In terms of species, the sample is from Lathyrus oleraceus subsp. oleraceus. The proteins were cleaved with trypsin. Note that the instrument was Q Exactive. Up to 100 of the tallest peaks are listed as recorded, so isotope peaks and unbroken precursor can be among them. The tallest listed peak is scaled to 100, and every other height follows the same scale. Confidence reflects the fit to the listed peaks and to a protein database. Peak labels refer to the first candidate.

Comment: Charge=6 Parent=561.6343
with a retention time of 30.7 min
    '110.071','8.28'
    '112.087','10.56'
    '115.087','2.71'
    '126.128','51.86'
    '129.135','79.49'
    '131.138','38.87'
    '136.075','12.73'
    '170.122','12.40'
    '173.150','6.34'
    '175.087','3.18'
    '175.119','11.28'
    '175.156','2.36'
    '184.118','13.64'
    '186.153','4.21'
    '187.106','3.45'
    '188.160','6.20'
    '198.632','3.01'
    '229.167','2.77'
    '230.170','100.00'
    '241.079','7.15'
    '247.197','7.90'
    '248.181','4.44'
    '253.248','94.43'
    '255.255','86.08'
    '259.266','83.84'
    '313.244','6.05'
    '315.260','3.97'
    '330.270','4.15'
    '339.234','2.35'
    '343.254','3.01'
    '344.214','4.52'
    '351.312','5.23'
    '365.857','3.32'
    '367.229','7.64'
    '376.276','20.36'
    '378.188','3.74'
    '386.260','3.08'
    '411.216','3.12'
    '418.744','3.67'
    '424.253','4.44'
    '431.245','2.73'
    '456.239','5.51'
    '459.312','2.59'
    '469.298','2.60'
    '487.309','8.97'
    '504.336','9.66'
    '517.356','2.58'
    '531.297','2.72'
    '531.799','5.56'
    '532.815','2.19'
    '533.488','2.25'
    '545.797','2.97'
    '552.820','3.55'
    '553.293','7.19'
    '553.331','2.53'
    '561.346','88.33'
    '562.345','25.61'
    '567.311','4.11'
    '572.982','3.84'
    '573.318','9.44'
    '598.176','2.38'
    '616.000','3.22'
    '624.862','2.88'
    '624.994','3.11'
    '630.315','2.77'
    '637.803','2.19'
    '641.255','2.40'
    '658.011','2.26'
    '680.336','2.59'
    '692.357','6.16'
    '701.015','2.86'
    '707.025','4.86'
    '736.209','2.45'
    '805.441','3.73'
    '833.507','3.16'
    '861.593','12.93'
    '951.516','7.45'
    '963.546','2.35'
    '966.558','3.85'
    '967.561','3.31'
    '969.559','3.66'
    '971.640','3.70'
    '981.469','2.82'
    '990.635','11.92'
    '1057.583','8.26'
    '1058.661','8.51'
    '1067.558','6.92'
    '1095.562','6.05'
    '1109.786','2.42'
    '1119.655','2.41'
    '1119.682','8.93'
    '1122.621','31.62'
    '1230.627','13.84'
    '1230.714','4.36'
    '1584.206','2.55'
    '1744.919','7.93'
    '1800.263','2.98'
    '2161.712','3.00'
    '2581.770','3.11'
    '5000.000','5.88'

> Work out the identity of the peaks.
[(376.28, "y1"), (504.34, "y2"), (861.59, "y3"), (990.64, "y4"), (1119.68, "y5"), (624.86, "y6²⁺"), (367.23, "b1"), (184.12, "b1²⁺"), (424.25, "b2"), (553.29, "b3"), (378.19, "b4²⁺"), (456.24, "b5²⁺"), (1095.56, "b7"), (365.86, "b7³⁺"), (1744.92, "b10"), (624.99, "b11³⁺"), (487.31, "y2-NH3"), (1230.71, "y6-H2O"), (339.23, "a1"), (1067.56, "a7"), (110.07, "imm. H"), (112.09, "imm. R-NH3"), (136.08, "imm. Y"), (230.17, "tag ion"), (126.13, "tag reporter"), (129.14, "tag reporter"), (131.14, "tag reporter")]

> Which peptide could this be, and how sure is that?
* (+229.16)-HGEW(+15.99)RPSYEK(+229.16)QEDEEEK(+229.16)QK(+229.16)	90%

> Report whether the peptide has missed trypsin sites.
Uncut after K10 and K17; total 2.

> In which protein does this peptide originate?
Convicilin (cvc, Q9M3X6, Pisum sativum), residues 89 to 107.

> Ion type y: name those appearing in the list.
y1, y2, y3, y4, y5 and y6.